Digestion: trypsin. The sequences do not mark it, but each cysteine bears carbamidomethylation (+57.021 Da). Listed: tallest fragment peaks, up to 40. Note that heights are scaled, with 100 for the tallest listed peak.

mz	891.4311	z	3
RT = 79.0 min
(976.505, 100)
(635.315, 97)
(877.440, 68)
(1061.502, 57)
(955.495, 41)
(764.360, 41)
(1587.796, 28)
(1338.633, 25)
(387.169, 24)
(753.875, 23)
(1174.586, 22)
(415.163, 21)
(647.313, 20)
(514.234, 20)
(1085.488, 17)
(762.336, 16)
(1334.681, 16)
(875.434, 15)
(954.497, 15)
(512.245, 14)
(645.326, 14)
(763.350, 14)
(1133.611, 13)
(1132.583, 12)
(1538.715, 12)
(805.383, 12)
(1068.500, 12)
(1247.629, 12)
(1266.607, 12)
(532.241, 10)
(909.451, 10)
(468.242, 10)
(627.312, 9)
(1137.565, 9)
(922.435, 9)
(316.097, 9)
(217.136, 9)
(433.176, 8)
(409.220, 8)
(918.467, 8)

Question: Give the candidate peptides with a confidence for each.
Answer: EM(ox)GVVIYNYPGVSN(deam)GVVLEPEAYR (90%)

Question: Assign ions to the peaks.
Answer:
* 409.220 = y3+
* 635.315 = y5+
* 764.360 = y6+
* 877.440 = y7+
* 976.505 = y8+
* 1132.583 = y10+
* 1247.629 = y11+
* 1334.681 = y12+
* 1587.796 = y15+
* 433.176 = b4+
* 532.241 = b5+
* 645.326 = b6+
* 922.435 = b8+
* 1085.488 = b9+
* 1338.633 = b12+
* 316.097 = b3-H2O+
* 415.163 = b4-H2O+
* 468.242 = b5-CH4SO+
* 514.234 = b5-H2O+
* 627.312 = b6-H2O+

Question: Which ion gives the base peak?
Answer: The signal at m/z 976.505 corresponds to y8+, namely the last 8 residues (VLEPEAYR), charge 1+.

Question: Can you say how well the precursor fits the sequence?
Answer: Taking 891.4353 as the calculated m/z, the error equals -4.7 ppm.

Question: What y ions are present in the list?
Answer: y3, y5, y6, y7, y8, y10, y11, y12 and y15.